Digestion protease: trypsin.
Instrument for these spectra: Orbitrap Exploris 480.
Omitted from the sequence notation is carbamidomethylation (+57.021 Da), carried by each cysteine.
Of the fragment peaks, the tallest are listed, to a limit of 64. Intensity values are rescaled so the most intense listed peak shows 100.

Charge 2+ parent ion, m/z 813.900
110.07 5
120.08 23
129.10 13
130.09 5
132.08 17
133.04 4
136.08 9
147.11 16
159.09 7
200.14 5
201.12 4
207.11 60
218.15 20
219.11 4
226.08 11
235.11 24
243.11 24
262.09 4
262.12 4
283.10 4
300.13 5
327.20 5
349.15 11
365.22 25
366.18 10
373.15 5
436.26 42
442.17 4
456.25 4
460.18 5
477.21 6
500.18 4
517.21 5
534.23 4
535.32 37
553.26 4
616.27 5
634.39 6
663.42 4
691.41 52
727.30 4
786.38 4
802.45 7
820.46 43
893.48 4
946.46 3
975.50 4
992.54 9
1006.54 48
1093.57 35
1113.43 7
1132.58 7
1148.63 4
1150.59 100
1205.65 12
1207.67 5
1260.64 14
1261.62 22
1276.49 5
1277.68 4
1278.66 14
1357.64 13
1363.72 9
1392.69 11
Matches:
#1 SFNQGSWEGVVAFAK - 99%
Formula: C75H107N19O22; Monoisotopic mass: 1625.7838 Da; Backbone bonds with an ion: 13 of 14; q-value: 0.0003; Residues the ladder does not order: S1-F2
Identified fragments: 147.11 = y1 | 218.15 = y2 | 365.22 = y3 | 436.26 = y4 | 535.32 = y5 | 634.39 = y6 | 691.41 = y7 | 820.46 = y8 | 1006.54 = y9 | 1093.57 = y10 | 1150.59 = y11 | 1278.66 = y12 | 1392.69 = y13 | 235.11 = b2 | 349.15 = b3 | 477.21 = b4 | 534.23 = b5 | 129.10 = y1-H2O | 130.09 = y1-NH3 | 200.14 = y2-H2O | 201.12 = y2-NH3 | 802.45 = y8-H2O | 1132.58 = y11-H2O | 1260.64 = y12-H2O | 1261.62 = y12-NH3 | 460.18 = b4-NH3 | 517.21 = b5-NH3 | 207.11 = a2 | 219.11 = internal AF | 243.11 = internal NQ | 262.12 = internal FN | 300.13 = internal NQG | 327.20 = internal GVVA | 373.15 = internal WEG | 120.08 = immonium F | 159.09 = immonium W